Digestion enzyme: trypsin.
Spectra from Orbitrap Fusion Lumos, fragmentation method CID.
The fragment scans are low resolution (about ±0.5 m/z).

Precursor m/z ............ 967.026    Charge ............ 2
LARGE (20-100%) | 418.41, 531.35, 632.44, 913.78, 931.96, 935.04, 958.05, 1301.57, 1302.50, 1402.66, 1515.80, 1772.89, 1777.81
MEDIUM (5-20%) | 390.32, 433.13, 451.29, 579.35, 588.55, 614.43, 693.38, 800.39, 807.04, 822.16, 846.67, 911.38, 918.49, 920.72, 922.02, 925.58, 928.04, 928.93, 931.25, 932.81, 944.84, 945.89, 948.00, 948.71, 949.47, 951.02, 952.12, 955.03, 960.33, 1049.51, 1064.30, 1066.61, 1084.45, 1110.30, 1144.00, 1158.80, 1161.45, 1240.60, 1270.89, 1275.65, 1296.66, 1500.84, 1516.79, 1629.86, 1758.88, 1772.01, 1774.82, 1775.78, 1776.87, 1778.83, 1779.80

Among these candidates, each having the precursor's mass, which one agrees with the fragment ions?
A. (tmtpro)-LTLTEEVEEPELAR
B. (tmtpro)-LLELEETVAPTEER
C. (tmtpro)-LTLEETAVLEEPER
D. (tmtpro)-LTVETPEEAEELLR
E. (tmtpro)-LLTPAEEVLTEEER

E

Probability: 99%
Peaks accounted for: 1301.57 -> y_11; 632.44 -> b_3; 958.05 -> parent-H2O++; 1515.80 -> y_13; 418.41 -> b_1; 1402.66 -> y_12; 1302.50 -> y_11 13C; 531.35 -> b_2; 1516.79 -> y_13 13C; 390.32 -> a_1; 1629.86 -> b_12; 1758.88 -> b_13; 800.39 -> b_5; 614.43 -> b_3-H2O; 1500.84 -> b_11; 433.13 -> y_3; 1270.89 -> b_9